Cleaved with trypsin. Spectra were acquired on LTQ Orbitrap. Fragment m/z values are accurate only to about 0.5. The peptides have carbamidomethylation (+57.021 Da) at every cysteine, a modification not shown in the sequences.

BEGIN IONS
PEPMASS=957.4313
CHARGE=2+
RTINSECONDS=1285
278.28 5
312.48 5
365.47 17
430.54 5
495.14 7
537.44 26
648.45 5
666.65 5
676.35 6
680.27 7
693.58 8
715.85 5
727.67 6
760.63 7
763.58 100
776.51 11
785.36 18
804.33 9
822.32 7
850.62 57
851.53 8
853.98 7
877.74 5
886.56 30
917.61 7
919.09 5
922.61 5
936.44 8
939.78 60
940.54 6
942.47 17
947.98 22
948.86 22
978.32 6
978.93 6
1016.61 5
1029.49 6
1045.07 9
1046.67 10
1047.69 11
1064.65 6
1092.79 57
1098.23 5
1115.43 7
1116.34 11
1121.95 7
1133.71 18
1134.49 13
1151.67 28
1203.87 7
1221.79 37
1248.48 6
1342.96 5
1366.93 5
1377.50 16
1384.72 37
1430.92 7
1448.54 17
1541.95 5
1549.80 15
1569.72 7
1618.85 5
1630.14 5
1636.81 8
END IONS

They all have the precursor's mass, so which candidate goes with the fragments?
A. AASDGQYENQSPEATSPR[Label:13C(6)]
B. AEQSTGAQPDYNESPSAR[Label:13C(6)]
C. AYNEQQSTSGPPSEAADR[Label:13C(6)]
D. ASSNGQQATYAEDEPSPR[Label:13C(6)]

A, i.e. AASDGQYENQSPEATSPR[Label:13C(6)]. Looking at matched b and y ions, we get 23 for A, 0 for B, 2 for C and 4 for D.

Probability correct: 0.99
Peak annotations:
278.28,y2
365.47,y3
537.44,y5
648.45,y6-H2O
666.65,y6
676.35,b7-NH3
763.58,y7
776.51,y14-H2O++
785.36,y14++
850.62,y8
851.53,y8 isotope
886.56,y16++
936.44,b9
1046.67,b10-H2O
1047.69,b10-NH3
1064.65,b10
1092.79,y10
1133.71,b11-H2O
1151.67,b11
1203.87,y11-H2O
1221.79,y11
1366.93,y12-H2O
1384.72,y12
1549.80,b15
1618.85,b16-H2O
1636.81,b16